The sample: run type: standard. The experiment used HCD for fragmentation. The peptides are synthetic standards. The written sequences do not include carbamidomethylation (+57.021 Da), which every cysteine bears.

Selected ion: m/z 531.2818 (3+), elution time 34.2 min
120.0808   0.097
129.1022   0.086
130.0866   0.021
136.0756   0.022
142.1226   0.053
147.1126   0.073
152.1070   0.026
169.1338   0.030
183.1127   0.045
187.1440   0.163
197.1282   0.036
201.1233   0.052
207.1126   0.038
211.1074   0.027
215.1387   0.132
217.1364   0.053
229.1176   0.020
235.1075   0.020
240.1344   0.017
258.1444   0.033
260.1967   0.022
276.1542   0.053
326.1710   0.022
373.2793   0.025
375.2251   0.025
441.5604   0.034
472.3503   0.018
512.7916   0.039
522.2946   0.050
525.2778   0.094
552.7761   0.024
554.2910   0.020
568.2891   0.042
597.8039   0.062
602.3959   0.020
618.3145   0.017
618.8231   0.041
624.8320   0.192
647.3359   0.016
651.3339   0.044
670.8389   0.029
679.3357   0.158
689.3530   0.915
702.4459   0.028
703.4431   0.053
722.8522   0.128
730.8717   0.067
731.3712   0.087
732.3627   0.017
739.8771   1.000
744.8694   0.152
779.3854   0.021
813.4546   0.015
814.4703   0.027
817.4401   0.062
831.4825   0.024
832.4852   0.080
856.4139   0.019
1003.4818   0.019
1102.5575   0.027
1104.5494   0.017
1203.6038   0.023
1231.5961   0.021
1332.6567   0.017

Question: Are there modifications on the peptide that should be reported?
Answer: No, none to report.

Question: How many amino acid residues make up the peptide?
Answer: The peptide has 13 residues.

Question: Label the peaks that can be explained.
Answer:
147.1126: y1
276.1542: y2
375.2251: y3
522.2946: y4
651.3339: y5
326.1710: y5(2+)
779.3854: y6
568.2891: y9(2+)
624.8320: y10(2+)
689.3530: y11(2+)
739.8771: y12(2+)
215.1387: b2
129.1022: y1-H2O
130.0866: y1-NH3
258.1444: y2-H2O
730.8717: y12-H2O(2+)
197.1282: b2-H2O
187.1440: a2
525.2778: precursor-H2O(3+)
201.1233: int(VE-CO)
211.1074: int(VE-H2O)
229.1176: int(VE)
120.0808: immonium F
731.3712: y12-H2O(2+)+i

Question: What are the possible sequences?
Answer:
1. LTELREAQEFVEK (firm)

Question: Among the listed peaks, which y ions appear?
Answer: y1, y2, y3, y4, y5, y6, y9, y10, y11 and y12.

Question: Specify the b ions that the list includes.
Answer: b2.